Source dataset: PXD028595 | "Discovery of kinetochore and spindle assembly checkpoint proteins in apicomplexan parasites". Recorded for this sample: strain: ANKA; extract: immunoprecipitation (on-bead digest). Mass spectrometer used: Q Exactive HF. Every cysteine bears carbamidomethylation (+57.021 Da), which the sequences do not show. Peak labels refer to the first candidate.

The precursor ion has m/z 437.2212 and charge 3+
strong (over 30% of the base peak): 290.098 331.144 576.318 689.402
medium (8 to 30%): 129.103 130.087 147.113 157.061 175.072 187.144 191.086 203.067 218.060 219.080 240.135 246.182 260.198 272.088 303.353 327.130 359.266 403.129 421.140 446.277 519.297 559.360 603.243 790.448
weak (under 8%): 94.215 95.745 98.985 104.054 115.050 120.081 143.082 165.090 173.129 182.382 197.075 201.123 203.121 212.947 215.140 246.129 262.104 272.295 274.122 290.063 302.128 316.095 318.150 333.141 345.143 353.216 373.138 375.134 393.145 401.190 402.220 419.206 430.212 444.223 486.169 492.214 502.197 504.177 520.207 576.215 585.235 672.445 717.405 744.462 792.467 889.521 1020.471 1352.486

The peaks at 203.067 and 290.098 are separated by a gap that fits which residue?
The interval measures 87.031 and matches serine (S), residue mass 87.032.

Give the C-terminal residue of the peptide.
Lysine (K).

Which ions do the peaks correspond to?
104.054: imm M | 129.103: y1-H2O | 130.087: y1-NH3 | 147.113: y1 | 173.129: int(VT-CO) | 175.072: a2 | 187.144: int(TL-CO) | 191.086: int(SM-CO) | 201.123: int(VT) | 203.067: b2 | 215.140: int(TL) | 218.060: int(GC) | 219.080: int(SM) | 246.129: int(CL-CO) | 246.182: y2 | 262.104: a3 | 272.088: b3-H2O | 274.122: int(CL) | 290.098: b3 | 318.150: int(SMV) | 331.144: int(LGC) | 359.266: y3 | 393.145: a4 | 403.129: b4-H2O | 421.140: b4 | 430.212: int(GCLV) | 444.223: int(LGCL) | 492.214: a5 | 502.197: b5-H2O | 519.297: y4 | 520.207: b5 | 576.318: y5 | 603.243: b6-H2O | 689.402: y6 | 790.448: y7 | 889.521: y8

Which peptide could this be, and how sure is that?
SN(+0.98)SMVTLGCLVK
P(correct): 0.99